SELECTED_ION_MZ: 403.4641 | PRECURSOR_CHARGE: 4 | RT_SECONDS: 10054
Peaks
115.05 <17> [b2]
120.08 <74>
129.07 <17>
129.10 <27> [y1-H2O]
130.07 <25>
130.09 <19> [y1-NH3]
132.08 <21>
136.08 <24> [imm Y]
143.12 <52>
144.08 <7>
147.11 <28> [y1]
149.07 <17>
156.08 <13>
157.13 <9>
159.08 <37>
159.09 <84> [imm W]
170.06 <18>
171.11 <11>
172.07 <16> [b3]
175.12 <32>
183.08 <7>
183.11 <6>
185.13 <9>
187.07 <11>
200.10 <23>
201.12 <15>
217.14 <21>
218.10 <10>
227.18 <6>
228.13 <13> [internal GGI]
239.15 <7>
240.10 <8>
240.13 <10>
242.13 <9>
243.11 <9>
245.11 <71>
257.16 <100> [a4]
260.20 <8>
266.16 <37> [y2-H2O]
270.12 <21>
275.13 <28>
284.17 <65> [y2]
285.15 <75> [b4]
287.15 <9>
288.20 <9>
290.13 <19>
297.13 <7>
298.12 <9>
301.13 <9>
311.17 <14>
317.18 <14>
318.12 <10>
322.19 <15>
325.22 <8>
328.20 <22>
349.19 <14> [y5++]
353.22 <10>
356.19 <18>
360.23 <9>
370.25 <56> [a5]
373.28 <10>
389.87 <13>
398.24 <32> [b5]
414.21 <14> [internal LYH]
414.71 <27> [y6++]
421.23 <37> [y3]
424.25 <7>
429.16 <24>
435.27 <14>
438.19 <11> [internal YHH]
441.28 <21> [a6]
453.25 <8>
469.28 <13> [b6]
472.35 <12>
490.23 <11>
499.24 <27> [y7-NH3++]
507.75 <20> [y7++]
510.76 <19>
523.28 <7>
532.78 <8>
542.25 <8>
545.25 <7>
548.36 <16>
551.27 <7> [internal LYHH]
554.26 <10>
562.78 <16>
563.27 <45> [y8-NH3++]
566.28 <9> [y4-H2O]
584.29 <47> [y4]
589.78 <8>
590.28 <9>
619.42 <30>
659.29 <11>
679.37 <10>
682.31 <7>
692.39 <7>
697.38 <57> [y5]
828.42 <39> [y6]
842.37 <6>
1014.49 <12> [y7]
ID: GGGILAQWMLYHHK (favoured) or GGGIIAQWMLYHHK (outside chance)
Leucine and isoleucine cannot be told apart here.

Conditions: Experimental condition: organism: Synechococcus; treatment: cyanophage infection. The proteins had been digested by trypsin. MS instrument: Q Exactive | fragmentation: HCD.